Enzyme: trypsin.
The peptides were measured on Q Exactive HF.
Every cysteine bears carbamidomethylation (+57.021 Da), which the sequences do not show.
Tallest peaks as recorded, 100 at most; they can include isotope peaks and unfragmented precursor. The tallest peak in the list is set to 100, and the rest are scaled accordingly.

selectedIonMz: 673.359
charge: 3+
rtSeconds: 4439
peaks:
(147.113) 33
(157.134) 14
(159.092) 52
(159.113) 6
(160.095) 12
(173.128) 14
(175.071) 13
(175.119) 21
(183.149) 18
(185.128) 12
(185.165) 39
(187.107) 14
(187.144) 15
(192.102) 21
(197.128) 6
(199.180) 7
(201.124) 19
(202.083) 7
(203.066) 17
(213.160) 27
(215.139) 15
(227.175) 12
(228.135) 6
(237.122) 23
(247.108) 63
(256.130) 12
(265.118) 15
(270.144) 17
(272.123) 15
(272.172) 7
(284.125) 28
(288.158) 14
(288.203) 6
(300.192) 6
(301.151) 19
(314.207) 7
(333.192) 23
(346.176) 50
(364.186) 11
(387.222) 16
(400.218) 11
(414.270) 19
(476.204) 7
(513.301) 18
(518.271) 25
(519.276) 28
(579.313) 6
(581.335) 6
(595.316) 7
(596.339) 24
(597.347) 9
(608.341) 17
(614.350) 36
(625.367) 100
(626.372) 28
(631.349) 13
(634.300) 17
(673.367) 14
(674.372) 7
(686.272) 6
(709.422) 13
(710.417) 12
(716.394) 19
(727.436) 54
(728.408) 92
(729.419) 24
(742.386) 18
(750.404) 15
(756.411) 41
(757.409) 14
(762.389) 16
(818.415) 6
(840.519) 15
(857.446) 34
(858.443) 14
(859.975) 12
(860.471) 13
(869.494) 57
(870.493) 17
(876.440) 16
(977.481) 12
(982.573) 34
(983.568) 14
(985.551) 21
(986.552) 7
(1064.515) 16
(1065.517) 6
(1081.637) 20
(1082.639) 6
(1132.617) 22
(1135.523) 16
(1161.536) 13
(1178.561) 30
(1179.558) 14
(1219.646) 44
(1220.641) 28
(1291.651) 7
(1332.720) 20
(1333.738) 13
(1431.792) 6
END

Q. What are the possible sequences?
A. KGDVLTLLNSTNKDWWK 0.99

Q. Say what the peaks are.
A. [(727.436, "b7"), (159.092, "immonium W"), (614.350, "b6"), (147.113, "y1"), (1178.561, "y9"), (284.125, "b3-NH3"), (519.276, "y3"), (596.339, "b6-H2O"), (333.192, "y2"), (192.102, "b4-NH3^2"), (301.151, "b3"), (513.301, "b5"), (634.300, "y4"), (1064.515, "y8"), (762.389, "y5"), (876.440, "y6"), (272.123, "internal GDV"), (750.404, "b14^2"), (840.519, "b8"), (1179.558, "y9 iso1"), (709.422, "b7-H2O"), (1161.536, "y9-NH3"), (977.481, "y7"), (160.095, "immonium W iso1"), (400.218, "b4"), (597.347, "b6-H2O iso1"), (314.207, "internal VLT"), (1291.651, "y10"), (1065.517, "y8 iso1")]

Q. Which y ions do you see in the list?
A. y1, y2, y3, y4, y5, y6, y7, y8, y9 and y10.

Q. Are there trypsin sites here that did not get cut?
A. 2 altogether: after K1 and K13.